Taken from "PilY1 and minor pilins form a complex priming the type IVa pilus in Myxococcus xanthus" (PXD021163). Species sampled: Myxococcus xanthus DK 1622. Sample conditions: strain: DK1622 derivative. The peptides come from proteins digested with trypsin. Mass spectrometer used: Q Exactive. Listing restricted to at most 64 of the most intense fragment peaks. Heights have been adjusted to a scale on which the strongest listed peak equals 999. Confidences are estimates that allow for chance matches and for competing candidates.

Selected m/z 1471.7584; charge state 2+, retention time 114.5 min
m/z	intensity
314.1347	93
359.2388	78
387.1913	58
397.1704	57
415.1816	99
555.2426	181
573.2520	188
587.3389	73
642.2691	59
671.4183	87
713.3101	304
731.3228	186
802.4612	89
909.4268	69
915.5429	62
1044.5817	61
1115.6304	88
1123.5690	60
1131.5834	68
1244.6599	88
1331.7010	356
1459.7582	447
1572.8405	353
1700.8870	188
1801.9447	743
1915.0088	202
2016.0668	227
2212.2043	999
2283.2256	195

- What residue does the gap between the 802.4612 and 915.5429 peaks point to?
  Observed 113.0817, residue mass 113.0841, matched to leucine or isoleucine (L/I).

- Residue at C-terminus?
  That is arginine (R).

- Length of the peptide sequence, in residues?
  28 residues in total.

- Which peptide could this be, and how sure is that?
  #1 ASPTDTSAPVTITQIQSEAELMQALAIR (99%)

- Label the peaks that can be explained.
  [(314.1347, "int PTD"), (359.2388, "y3"), (415.1816, "int PTDT"), (555.2426, "b6-H2O"), (573.2520, "b6"), (642.2691, "b7-H2O"), (671.4183, "y6"), (713.3101, "b8-H2O"), (731.3228, "b8"), (802.4612, "y7"), (909.4268, "b10-H2O"), (915.5429, "y8"), (1044.5817, "y9"), (1115.6304, "y10"), (1123.5690, "b12-H2O"), (1244.6599, "y11"), (1331.7010, "y12"), (1459.7582, "y13"), (1572.8405, "y14"), (1700.8870, "y15"), (1801.9447, "y16"), (1915.0088, "y17"), (2016.0668, "y18"), (2212.2043, "y20"), (2283.2256, "y21")]

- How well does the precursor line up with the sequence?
  Since the calculated m/z is 1471.7606, the error works out to -1.5 ppm.

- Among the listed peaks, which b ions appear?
  b6 and b8.

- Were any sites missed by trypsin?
  Missed sites: 0.

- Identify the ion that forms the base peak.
  Peak m/z 2212.2043 -> y20: the last 20 residues (PVTITQIQSEAELMQALAIR), charge 1+.